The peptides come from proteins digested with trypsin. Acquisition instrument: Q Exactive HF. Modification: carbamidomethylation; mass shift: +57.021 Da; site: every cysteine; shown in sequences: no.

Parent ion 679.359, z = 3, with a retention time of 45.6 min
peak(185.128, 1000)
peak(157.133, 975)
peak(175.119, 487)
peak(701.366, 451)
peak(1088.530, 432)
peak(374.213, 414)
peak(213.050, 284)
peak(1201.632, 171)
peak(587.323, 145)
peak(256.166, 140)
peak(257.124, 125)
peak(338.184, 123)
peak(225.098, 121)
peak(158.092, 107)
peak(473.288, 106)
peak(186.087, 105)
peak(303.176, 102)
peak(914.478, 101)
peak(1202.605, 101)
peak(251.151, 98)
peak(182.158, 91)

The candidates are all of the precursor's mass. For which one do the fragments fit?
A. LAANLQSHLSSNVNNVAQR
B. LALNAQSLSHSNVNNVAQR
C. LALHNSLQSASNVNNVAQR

Answer A: LAANLQSHLSSNVNNVAQR. b and y ions matched: 11 for A, 8 for B and 8 for C.

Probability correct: 99%
Matched peaks: 157.13 -> a2+, 158.09 -> y1-NH3+, 175.12 -> y1+, 185.13 -> b2+, 186.09 -> internal AN, 225.10 -> internal SH, 251.15 -> internal HL, 256.17 -> b3+, 257.12 -> internal AAN, 303.18 -> y2+, 338.18 -> internal SHL, 374.21 -> y3+, 473.29 -> y4+, 587.32 -> y5+, 701.37 -> y6+, 914.48 -> y8+, 1088.53 -> y10+, 1201.63 -> y11+